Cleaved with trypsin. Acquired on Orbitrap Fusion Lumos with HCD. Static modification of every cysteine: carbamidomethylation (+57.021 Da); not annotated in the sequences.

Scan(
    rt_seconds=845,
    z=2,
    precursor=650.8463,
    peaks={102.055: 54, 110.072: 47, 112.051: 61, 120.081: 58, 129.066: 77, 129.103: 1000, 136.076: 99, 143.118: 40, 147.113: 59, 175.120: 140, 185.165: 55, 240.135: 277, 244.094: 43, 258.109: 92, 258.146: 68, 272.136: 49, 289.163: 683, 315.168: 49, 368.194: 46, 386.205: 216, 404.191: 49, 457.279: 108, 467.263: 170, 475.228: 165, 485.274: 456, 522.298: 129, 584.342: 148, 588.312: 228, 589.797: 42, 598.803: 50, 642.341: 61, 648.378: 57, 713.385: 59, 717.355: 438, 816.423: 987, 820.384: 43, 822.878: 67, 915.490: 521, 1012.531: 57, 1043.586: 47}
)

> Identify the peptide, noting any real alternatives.
AGEKVVEIADNR [secure]

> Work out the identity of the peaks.
816.423 -> y7, 289.163 -> y2, 915.490 -> y8, 485.274 -> b5, 717.355 -> y6, 240.135 -> int EK-H2O, 588.312 -> y5, 386.205 -> b4, 467.263 -> b5-H2O, 475.228 -> y4, 584.342 -> b6, 175.120 -> y1, 522.298 -> y9²⁺, 457.279 -> a5, 258.109 -> b3, 129.066 -> b2, 258.146 -> int EK, 642.341 -> parent-NH3²⁺, 713.385 -> b7, 1012.531 -> b10, 102.055 -> immonium E, 272.136 -> y2-NH3, 315.168 -> int GEK, 404.191 -> y3, 1043.586 -> y9, 368.194 -> b4-H2O